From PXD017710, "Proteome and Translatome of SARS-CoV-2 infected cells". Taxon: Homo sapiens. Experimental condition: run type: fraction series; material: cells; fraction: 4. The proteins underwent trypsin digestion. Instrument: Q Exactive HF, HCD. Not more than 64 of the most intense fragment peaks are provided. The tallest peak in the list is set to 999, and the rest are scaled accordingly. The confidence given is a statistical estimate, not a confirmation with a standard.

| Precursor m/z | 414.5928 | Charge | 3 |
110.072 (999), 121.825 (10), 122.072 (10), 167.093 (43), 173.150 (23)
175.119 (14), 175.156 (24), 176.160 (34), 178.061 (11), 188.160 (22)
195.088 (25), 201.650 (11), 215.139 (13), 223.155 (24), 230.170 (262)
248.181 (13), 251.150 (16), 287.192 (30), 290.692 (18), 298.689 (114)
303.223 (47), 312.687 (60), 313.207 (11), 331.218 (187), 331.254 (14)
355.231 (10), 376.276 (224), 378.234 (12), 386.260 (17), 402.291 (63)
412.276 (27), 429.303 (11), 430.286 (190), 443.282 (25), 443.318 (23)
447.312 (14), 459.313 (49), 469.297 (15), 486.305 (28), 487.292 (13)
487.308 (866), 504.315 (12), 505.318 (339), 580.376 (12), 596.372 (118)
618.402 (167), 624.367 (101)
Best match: (tmt)-TVGHLEK(tmt) (prob. 0.99)
Modified residues: a TMT 6/10/11-plex tag on the N-terminus and a TMT 6/10/11-plex tag on K7
Chemical formula: C50[13C]8H98N12[15N]2O15
Calculated mass: 1240.7545 Da
Residues the ladder does not order: none
Annotated peaks:
110.072 (999) <imm(H)>, 121.825 (10) <n/a>, 122.072 (10) <n/a>, 167.093 (43) <int(GH-CO)>, 173.150 (23) <n/a>
175.119 (14) <n/a>, 175.156 (24) <n/a>, 176.160 (34) <n/a>, 178.061 (11) <n/a>, 188.160 (22) <n/a>
195.088 (25) <int(GH)>, 201.650 (11) <n/a>, 215.139 (13) <n/a>, 223.155 (24) <int(HL-CO)>, 230.170 (262) <intact tag>
248.181 (13) <n/a>, 251.150 (16) <int(HL)>, 287.192 (30) <n/a>, 290.692 (18) <n/a>, 298.689 (114) <n/a>
303.223 (47) <a1>, 312.687 (60) <b4^2+>, 313.207 (11) <n/a>, 331.218 (187) <b1>, 331.254 (14) <n/a>
355.231 (10) <n/a>, 376.276 (224) <y1>, 378.234 (12) <y4^2+>, 386.260 (17) <n/a>, 402.291 (63) <a2>
412.276 (27) <b2-H2O>, 429.303 (11) <n/a>, 430.286 (190) <b2>, 443.282 (25) <n/a>, 443.318 (23) <n/a>
447.312 (14) <n/a>, 459.313 (49) <a3>, 469.297 (15) <b3-H2O>, 486.305 (28) <n/a>, 487.292 (13) <n/a>
487.308 (866) <b3>, 504.315 (12) <n/a>, 505.318 (339) <y2>, 580.376 (12) <n/a>, 596.372 (118) <a4>
618.402 (167) <y3>, 624.367 (101) <b4>